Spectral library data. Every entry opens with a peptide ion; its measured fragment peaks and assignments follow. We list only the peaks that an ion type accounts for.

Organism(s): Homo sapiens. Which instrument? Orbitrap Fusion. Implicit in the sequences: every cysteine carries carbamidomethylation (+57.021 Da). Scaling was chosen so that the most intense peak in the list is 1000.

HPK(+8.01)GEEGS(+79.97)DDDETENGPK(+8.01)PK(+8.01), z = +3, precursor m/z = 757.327
137.114/242 "y1-H2O"
155.124/131 "y1"
231.096/79 "internal-ET"
234.166/580 "y2-H2O"
235.116/1000 "b2"
252.176/807 "y2"
291.187/173 "internal-PK(+8.01)G"
353.212/291 "b3-H2O"
443.745/177 "y8^2"
464.198/166 "b9-H3PO4^2"
485.333/187 "y4"
508.264/88 "y9^2"
521.712/132 "b10-H3PO4^2"
542.354/333 "y5"
565.779/79 "y10^2"
579.224/324 "b11-H3PO4^2"
643.738/115 "b12-H3PO4^2"
656.395/449 "y6"
694.271/92 "b13-H3PO4^2"
724.655/919 "precursor-H3PO4^3"
785.435/281 "y7"
869.451/107 "y8-NH3"
886.480/570 "y8"
901.367/281 "y17-H3PO4^2"
969.424/346 "y18-H3PO4^2"
1015.518/213 "y9"
1017.943/316 "y19-H3PO4^2"
Est. probability: 99%

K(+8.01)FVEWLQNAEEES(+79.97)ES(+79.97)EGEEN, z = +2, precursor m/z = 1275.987
120.079/472 "F immonium"
133.059/292 "y1"
159.089/217 "W immonium"
244.089/1000 "y2-H2O"
245.074/257 "y2-NH3"
262.101/247 "y2"
298.100/264 "internal-EGE-H2O"
316.112/304 "internal-EGE"
373.129/240 "y3-H2O"
383.247/531 "b3"
388.130/444 "internal-EEE"
494.275/266 "b4-H2O"
512.291/466 "b4"
646.220/374 "y6-H3PO4"
670.366/215 "a5"
680.353/306 "b5-H2O"
698.364/572 "b5"
811.443/972 "b6"
939.501/594 "b7"
940.491/371 "b7 iso1"
1053.525/378 "b8"
1124.572/606 "b9"
1253.608/405 "b10"
1382.679/233 "b11"
Est. probability: 99%

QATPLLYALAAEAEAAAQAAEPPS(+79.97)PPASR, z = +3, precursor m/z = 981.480
183.076/57 "b2-NH3"
200.103/202 "b2"
201.086/121 "internal-AE"
271.140/98 "internal-AAQ"
272.124/121 "internal-AAE"
284.124/53 "b3-NH3"
301.151/106 "b3"
324.228/44 "internal-PLL"
342.178/53 "internal-AAAQ"
343.162/63 "internal-AAEA"
362.111/92 "internal-PPS(+79.97)"
395.713/50 "y8-H3PO4^2"
430.240/54 "y4"
444.702/421 "y8^2"
494.262/81 "b5-NH3"
527.293/796 "y5"
596.314/172 "y6-H3PO4"
606.361/44 "b6-H2O"
607.344/106 "b6-NH3"
624.369/89 "b6"
671.412/50 "internal-PLLYAL"
693.366/122 "y7-H3PO4"
694.292/124 "y6"
769.422/72 "b7-H2O"
770.412/65 "b7-NH3"
787.433/94 "b7"
790.419/708 "y8-H3PO4"
840.457/57 "b8-H2O"
841.448/70 "b8-NH3"
858.469/99 "b8"
888.395/1000 "y8"
919.462/110 "y9-H3PO4"
953.540/62 "b9-H2O"
954.529/55 "b9-NH3"
971.551/96 "b9"
990.497/183 "y10-H3PO4"
999.428/99 "y9-H2O"
1024.576/44 "b10-H2O"
1025.572/54 "b10-NH3"
1042.588/99 "b10"
1061.533/118 "y11-H3PO4"
1088.473/145 "y10"
1113.624/56 "b11"
1159.510/89 "y11"
1189.582/45 "y12-H3PO4"
1242.664/54 "b12"
1270.541/48 "y12-NH3"
Est. probability: 99%

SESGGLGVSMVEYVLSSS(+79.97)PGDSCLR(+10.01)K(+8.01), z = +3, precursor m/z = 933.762
136.075/163 "Y immonium"
137.116/98 "y1-H2O"
189.087/746 "a2"
199.071/116 "b2-H2O"
202.082/212 "internal-SGG"
217.081/713 "b2"
286.103/97 "b3-H2O"
304.113/147 "b3"
315.166/102 "internal-SGGL"
318.148/87 "internal-VSM"
392.182/110 "internal-VEY"
400.146/246 "b5-H2O"
418.156/127 "b5"
447.191/107 "internal-SMVE"
475.746/225 "y8^2"
510.257/87 "y9-H3PO4^2"
513.231/140 "b6-H2O"
570.253/110 "b7-H2O"
669.320/99 "b8-H2O"
681.382/540 "y5"
950.484/1000 "y8"
1019.504/143 "y9-H3PO4"
1056.975/246 "y18^2"
1117.491/123 "y9"
1135.020/219 "y20^2"
1193.569/275 "y11-H3PO4"
1204.521/111 "y10"
1291.547/274 "y11"
1292.572/142 "y11 iso1"
1306.652/227 "y12-H3PO4"
1404.633/193 "y12"
Est. probability: 99%